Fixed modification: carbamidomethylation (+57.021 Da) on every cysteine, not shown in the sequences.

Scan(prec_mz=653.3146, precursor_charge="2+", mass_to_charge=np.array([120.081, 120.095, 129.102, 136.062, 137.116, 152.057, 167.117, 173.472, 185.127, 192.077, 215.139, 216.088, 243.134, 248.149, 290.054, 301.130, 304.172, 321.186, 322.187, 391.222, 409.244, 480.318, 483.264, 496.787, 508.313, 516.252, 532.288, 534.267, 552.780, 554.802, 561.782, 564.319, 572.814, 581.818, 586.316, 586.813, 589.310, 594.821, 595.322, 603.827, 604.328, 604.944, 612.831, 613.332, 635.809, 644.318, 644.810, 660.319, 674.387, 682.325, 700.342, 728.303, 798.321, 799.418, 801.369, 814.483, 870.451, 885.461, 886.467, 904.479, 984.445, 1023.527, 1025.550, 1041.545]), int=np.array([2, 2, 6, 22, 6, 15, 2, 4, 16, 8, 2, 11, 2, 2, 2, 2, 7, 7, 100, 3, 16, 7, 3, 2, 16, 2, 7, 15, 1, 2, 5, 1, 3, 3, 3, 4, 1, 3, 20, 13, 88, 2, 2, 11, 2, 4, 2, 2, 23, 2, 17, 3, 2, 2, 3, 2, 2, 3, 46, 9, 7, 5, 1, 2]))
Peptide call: LER(+10.01)VPS(+79.97)PDHR(+10.01) (99%)
Chemical formula: C39[13C]12H85N10[15N]8O19P
Calculated monoisotopic mass: 1304.6141 Da
Mass error: +0.4 ppm
Matched intensity: 64%
Organism: Homo sapiens
Order not fixed by the main ion series: L1-E2, P5-S6, P7-D8
Assigned peaks: y1-H2O (167.117) | y1 (185.127) | a2 (215.139) | b2 (243.134) | y2-H2O (304.172) | y2 (322.187) | b3 (409.244) | a4 (480.318) | y8-H3PO4^2 (483.264) | b4 (508.313) | y4-H2O (516.252) | y4 (534.267) | p-H3PO4^2 (604.328) | b6-H3PO4 (674.387) | y6-H3PO4 (700.342) | y6 (798.321) | y7-H3PO4 (799.418) | b8-H3PO4 (886.467) | b8 (984.445) | b9-H3PO4 (1023.527)

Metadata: Species of origin: Homo sapiens. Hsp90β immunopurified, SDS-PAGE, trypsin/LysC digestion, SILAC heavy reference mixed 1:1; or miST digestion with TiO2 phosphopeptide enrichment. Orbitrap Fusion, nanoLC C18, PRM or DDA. Data were collected on Orbitrap Fusion.